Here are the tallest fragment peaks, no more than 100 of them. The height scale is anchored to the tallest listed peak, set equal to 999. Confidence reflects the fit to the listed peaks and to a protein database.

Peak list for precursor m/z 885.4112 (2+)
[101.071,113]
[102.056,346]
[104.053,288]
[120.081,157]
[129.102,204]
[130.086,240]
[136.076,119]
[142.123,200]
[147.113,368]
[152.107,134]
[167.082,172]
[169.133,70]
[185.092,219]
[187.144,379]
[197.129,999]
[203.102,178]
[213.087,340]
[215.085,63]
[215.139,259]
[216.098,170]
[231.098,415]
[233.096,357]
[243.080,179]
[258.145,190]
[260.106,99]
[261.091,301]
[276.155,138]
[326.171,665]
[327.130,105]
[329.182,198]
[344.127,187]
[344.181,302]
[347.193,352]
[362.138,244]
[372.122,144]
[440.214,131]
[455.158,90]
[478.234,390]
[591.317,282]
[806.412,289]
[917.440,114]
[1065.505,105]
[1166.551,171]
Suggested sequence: LTEMETMQSQLMAEK
Certainty: 0.99
Runners-up: none
Chemical formula: C72H124N18O27S3
Calculated mass: 1768.8045 Da
Error: +1.9 ppm
Protein match: Myosin-9 (Myh9, Q8VDD5)
Residues: 868-882
Protein's organism: Mus musculus
Annotation:
ion	m/z
y1	147.11
y2	276.16
y3	347.19
y4	478.23
y5	591.32
y7	806.41
y9	1065.51
y10	1166.55
b2	215.14
b3	344.18
y1-18	129.10
y1-17	130.09
y2-18	258.15
y3-18	329.18
y8-17	917.44
b2-18	197.13
b3-18	326.17
a2	187.14
int. TE-28	203.10
int. TE-18	213.09
int. TM-18	215.09
int. QS	216.10
int. TE	231.10
int. TM	233.10
int. EM-18	243.08
int. MQ	260.11
int. EM	261.09
int. TEM-18	344.13
int. TEM	362.14
immonium Q	101.07
immonium E	102.06
immonium M	104.05

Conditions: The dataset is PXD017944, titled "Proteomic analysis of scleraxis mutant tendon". Material from Mus musculus was analysed. The sample: material: plantaris tendon; genotype: wild type; treatment: mechanical overload; time: 14 days overload; extract: 4 M guanidine-HCl soluble fraction. Proteins were proteolysed with trypsin. The instrument was Q Exactive.